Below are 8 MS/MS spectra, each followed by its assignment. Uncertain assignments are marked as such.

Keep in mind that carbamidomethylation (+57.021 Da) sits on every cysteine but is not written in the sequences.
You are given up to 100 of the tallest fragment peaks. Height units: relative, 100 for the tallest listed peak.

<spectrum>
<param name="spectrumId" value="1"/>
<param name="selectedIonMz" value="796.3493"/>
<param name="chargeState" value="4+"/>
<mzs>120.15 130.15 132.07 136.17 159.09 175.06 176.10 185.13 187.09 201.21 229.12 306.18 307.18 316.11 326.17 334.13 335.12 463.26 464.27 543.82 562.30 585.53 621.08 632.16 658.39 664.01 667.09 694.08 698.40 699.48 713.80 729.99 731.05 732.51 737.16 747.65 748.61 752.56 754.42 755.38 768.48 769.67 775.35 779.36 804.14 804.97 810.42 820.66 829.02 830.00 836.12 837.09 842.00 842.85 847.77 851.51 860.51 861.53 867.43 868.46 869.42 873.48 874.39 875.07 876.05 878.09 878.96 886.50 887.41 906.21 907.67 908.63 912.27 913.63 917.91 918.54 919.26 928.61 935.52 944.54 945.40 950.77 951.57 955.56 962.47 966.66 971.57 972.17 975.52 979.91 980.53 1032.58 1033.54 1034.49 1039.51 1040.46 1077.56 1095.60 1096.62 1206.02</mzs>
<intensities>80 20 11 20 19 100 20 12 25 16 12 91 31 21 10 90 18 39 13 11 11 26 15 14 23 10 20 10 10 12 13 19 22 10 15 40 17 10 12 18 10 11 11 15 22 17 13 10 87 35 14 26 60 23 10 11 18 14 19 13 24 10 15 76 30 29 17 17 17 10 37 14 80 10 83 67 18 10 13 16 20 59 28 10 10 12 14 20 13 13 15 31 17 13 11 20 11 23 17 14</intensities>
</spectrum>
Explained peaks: 175.06 -> y1, 306.18 -> a2, 334.13 -> b2, 829.02 -> y15-H3PO4²⁺ or y14²⁺, 120.15 -> F immonium, 950.77 -> y25³⁺, 463.26 -> b3, 907.67 -> y24³⁺, 1032.58 -> y9, 878.09 -> y15²⁺, 658.39 -> y5, 316.11 -> b2-H2O, 136.17 -> Y immonium, 159.09 -> W immonium, 860.51 -> y7, 1033.54 -> y9+i, 464.27 -> b3+i, 935.52 -> y16²⁺, 975.52 -> y8, 562.30 -> b4
Peptide candidates:
* FWEVISDEHGIDPTGS(+79.97)YHGDSDLQLER [moderate]
* FWEVISDEHGIDPT(+79.97)GSYHGDSDLQLER [very low]
The fragments leave the site open.

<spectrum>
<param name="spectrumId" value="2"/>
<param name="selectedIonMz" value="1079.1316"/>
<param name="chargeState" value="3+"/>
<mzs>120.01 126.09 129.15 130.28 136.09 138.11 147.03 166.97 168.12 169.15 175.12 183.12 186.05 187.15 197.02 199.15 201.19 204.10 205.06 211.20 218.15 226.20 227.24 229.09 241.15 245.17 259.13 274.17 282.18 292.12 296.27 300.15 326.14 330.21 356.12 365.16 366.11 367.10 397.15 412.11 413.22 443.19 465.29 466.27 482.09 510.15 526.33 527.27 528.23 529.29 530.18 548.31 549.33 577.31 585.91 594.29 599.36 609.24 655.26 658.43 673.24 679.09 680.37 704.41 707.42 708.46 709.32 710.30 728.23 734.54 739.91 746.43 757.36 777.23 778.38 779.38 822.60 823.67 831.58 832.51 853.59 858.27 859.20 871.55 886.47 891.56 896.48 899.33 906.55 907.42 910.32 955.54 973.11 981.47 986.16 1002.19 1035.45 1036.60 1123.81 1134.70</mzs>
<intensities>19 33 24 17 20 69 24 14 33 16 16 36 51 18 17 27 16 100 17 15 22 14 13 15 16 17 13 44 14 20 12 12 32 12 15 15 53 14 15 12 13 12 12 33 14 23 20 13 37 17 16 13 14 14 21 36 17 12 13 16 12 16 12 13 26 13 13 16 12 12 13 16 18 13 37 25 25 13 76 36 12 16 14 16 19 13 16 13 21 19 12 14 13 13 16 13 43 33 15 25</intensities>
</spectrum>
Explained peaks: 831.58 -> y15²⁺, 366.11 -> a3, 1035.45 -> y9, 778.38 -> y7, 594.29 -> y5, 183.12 -> y3²⁺, 1036.60 -> y9+i, 466.27 -> y4, 707.42 -> y6, 1134.70 -> y10, 147.03 -> y1, 218.15 -> y2, 906.55 -> y8, 120.01 -> F immonium, 365.16 -> y3, 577.31 -> y5-NH3, 708.46 -> y6+i, 443.19 -> b4-H3PO4
Peptide candidates:
* ES(+79.97)PFSSEEEEEDVPLDSDVEQALQTFAK [low]
* ESPFSS(+79.97)EEEEEDVPLDSDVEQALQTFAK [very low]
* ESPFS(+79.97)SEEEEEDVPLDSDVEQALQTFAK [very low]
* ESPFSSEEEEEDVPLDS(+79.97)DVEQALQTFAK [very low]
The fragments leave the site open.

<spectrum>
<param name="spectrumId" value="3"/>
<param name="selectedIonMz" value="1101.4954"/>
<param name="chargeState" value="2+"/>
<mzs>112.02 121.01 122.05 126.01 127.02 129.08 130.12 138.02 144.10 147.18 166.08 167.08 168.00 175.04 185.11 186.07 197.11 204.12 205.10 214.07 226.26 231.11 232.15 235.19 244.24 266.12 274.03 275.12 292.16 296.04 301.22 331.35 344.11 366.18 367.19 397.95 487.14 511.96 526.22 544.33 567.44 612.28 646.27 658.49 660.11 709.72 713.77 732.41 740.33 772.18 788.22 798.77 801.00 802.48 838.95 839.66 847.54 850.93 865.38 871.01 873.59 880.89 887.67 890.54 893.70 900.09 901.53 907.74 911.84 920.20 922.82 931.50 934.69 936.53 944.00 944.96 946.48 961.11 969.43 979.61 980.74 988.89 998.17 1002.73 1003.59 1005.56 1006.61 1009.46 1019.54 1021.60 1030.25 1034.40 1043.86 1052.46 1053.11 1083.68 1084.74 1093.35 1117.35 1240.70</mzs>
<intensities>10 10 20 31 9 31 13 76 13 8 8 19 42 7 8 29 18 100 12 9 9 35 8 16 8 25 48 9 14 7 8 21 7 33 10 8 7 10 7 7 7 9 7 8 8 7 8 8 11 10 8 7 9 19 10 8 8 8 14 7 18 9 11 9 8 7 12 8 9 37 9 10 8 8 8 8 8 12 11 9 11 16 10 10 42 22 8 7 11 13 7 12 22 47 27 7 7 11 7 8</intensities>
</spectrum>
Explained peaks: 1052.46 -> parent-H3PO4²⁺, 920.20 -> y22-H3PO4²⁺ or y21²⁺, 129.08 -> y1-H2O, 266.12 -> b2, 1005.56 -> b11-H3PO4, 331.35 -> y3, 802.48 -> y10, 873.59 -> y11, 865.38 -> b9, 1002.73 -> y12, 979.61 -> b23-H3PO4²⁺, 936.53 -> b10, 147.18 -> y1, 847.54 -> b9-H2O, 732.41 -> b8-H2O, 1006.61 -> b11-H3PO4+i, 658.49 -> y8, 544.33 -> y6, 646.27 -> b7-NH3
Peptide candidates:
* KHPGGGESDAS(+79.97)PEAGSGGGGVALK [high]

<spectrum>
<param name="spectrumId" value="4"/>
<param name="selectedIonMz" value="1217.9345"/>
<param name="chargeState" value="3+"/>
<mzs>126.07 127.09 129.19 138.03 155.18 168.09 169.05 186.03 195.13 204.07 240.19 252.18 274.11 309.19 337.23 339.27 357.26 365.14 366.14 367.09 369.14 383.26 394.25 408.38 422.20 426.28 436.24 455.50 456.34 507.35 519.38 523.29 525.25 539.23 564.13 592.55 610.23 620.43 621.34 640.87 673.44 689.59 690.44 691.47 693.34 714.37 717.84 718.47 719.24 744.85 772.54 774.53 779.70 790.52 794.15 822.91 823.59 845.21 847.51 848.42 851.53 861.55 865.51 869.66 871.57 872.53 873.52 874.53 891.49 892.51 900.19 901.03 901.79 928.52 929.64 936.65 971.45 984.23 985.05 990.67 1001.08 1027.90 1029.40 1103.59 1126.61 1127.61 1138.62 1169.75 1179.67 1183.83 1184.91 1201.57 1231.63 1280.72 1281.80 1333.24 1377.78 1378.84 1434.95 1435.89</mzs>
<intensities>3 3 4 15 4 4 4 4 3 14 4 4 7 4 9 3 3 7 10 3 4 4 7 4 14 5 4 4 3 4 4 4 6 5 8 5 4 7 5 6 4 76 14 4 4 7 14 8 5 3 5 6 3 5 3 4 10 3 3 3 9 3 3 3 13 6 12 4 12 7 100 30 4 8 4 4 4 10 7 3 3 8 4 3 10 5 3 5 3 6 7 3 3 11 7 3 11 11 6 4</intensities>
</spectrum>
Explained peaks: 900.19 -> y20²⁺, 689.59 -> y15²⁺, 717.84 -> y16²⁺, 871.57 -> y9, 891.49 -> b9-H3PO4, 1377.78 -> y15, 1280.72 -> y14, 1378.84 -> y15+i, 1126.61 -> y12, 984.23 -> y22²⁺, 851.53 -> y19²⁺, 928.52 -> y10, 564.13 -> y12²⁺, 892.51 -> b9-H3PO4+i, 620.43 -> y6, 1281.80 -> y14+i, 872.53 -> y9+i, 525.25 -> b5-H3PO4, 1127.61 -> y12+i, 426.28 -> y4, 790.52 -> b8-H3PO4, 929.64 -> y10+i, 240.19 -> b2-H2O, 523.29 -> y5, 1201.57 -> b11, 357.26 -> b3, 1103.59 -> b11-H3PO4
Peptide candidates:
* EKVVS(+79.97)PPATPDNPADSPAPGPLGPPGPTGPPGPPGPPR [high]
* EKVVSPPAT(+79.97)PDNPADSPAPGPLGPPGPTGPPGPPGPPR [very low]
The fragments leave the site open.

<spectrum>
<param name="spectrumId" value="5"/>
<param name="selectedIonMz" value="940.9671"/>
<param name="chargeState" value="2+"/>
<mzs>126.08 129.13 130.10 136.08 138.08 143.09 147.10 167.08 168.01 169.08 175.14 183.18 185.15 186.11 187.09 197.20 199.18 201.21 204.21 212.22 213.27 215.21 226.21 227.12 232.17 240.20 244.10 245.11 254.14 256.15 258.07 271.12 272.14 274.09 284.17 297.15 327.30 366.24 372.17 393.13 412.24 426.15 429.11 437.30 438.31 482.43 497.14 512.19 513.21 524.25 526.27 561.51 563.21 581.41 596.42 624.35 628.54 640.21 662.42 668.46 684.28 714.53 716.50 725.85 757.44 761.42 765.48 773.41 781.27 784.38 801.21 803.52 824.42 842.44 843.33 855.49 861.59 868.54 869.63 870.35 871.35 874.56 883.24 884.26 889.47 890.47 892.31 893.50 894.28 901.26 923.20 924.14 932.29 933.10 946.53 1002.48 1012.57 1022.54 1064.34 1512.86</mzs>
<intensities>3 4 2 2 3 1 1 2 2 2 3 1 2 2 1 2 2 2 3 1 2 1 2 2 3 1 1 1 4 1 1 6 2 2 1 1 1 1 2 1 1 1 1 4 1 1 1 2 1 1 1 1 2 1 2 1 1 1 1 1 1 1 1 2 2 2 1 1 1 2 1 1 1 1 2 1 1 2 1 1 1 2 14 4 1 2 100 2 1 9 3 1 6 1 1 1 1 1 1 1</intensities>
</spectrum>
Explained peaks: 892.31 -> parent-H3PO4²⁺, 271.12 -> b2, 254.14 -> b2-NH3, 437.30 -> b4-H2O, 232.17 -> y2, 175.14 -> y1, 761.42 -> y7, 524.25 -> b5-H3PO4
Peptide candidates:
* NRPSS(+79.97)GSLIQVVTTEGR [low]
* NRPSSGS(+79.97)LIQVVTTEGR [very low]
* NRPS(+79.97)SGSLIQVVTTEGR [very low]
The fragments leave the site open.

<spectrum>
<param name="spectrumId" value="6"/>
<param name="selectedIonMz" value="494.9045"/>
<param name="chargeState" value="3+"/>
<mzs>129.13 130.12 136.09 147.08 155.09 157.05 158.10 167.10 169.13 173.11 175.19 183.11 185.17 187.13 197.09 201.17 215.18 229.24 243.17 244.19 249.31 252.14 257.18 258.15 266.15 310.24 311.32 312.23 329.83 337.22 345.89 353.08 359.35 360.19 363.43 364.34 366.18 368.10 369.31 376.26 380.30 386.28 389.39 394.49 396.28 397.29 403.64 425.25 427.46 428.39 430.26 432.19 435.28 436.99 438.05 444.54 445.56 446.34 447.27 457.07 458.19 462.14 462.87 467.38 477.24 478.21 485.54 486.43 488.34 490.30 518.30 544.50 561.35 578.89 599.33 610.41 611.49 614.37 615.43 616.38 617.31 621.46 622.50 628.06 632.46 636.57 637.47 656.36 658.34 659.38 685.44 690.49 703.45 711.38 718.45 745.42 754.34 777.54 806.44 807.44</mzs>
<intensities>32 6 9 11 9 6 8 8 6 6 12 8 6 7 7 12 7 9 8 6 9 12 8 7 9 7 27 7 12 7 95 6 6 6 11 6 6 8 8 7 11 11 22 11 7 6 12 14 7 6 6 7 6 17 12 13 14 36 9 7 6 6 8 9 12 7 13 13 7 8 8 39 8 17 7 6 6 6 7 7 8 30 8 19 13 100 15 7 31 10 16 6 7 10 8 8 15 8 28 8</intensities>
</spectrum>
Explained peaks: 636.57 -> y12-H3PO4²⁺, 544.50 -> y10²⁺, 129.13 -> y1-H2O, 658.34 -> y6, 628.06 -> y11²⁺, 685.44 -> y12²⁺, 329.83 -> y6²⁺, 201.17 -> a2, 147.08 -> y1, 659.38 -> y6+i, 229.24 -> b2, 467.38 -> y8²⁺, 490.30 -> y4, 368.10 -> a3, 561.35 -> y5, 599.33 -> b6-H3PO4
Peptide candidates:
* IDS(+79.97)PGFKPASQQK [very high]

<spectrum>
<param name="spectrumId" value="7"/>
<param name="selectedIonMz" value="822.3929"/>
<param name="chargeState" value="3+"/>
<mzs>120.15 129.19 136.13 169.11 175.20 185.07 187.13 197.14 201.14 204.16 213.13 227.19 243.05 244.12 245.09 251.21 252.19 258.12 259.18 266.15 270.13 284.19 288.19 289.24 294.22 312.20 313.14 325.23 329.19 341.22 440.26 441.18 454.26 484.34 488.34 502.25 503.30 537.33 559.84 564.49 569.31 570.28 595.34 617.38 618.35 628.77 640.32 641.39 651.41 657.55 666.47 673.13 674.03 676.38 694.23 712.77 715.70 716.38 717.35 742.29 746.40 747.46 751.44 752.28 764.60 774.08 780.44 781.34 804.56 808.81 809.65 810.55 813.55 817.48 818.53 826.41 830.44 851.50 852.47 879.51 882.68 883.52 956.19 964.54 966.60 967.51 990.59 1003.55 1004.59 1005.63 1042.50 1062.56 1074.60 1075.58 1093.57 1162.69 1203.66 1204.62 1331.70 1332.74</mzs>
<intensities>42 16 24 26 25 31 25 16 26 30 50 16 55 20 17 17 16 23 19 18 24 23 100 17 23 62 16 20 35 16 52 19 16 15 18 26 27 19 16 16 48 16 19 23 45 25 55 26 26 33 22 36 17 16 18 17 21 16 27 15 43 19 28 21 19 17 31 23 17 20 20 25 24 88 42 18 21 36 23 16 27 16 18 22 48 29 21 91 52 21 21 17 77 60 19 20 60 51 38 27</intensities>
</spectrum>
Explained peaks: 288.19 -> y2, 851.50 -> y7, 780.44 -> y6, 751.44 -> b12²⁺, 169.11 -> b3-H3PO4²⁺, 651.41 -> y5, 175.20 -> y1, 270.13 -> y2-H2O, 136.13 -> Y immonium, 852.47 -> y7+i, 964.54 -> y8, 830.44 -> b7-H3PO4, 1093.57 -> y9, 488.34 -> y4, 129.19 -> a1
Peptide candidates:
* RPT(+79.97)KDSYTLTEELAEYAEIR [very low]
* RPTKDSYT(+79.97)LTEELAEYAEIR [very low]
* RPTKDSYTLT(+79.97)EELAEYAEIR [very low]
* RPTKDS(+79.97)YTLTEELAEYAEIR [very low]
The fragments leave the site open.

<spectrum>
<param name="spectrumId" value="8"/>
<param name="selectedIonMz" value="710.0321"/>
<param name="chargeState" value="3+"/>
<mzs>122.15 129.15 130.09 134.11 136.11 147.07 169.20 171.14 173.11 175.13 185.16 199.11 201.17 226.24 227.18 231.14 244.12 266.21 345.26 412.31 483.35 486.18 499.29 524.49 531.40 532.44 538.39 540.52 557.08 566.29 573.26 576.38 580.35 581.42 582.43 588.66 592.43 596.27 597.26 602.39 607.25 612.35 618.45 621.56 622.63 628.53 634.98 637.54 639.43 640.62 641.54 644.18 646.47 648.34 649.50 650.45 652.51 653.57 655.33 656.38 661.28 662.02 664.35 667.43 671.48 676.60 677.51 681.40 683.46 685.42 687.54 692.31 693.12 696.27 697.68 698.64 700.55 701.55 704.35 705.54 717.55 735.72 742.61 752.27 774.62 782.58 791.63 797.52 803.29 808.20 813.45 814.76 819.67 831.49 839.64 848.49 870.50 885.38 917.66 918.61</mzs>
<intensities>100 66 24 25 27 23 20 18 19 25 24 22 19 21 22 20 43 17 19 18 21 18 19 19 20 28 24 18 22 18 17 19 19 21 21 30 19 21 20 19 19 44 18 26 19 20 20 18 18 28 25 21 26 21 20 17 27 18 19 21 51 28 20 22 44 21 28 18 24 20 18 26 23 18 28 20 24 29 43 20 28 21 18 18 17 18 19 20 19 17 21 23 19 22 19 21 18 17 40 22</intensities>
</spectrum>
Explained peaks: 129.15 -> y1-H2O, 704.35 -> parent-H2O³⁺, 244.12 -> y2, 917.66 -> y9, 717.55 -> y7, 147.07 -> y1, 918.61 -> y9+i, 667.43 -> y13²⁺ or y18³⁺, 345.26 -> y3, 266.21 -> b2, 808.20 -> b15-H3PO4²⁺
Peptide candidates:
* KHS(+79.97)PQHTTTLSLSTLATPK [high]

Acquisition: The sample was obtained from Homo sapiens. The instrument used was Orbitrap Fusion Lumos. Fragment tolerance: 0.5 m/z.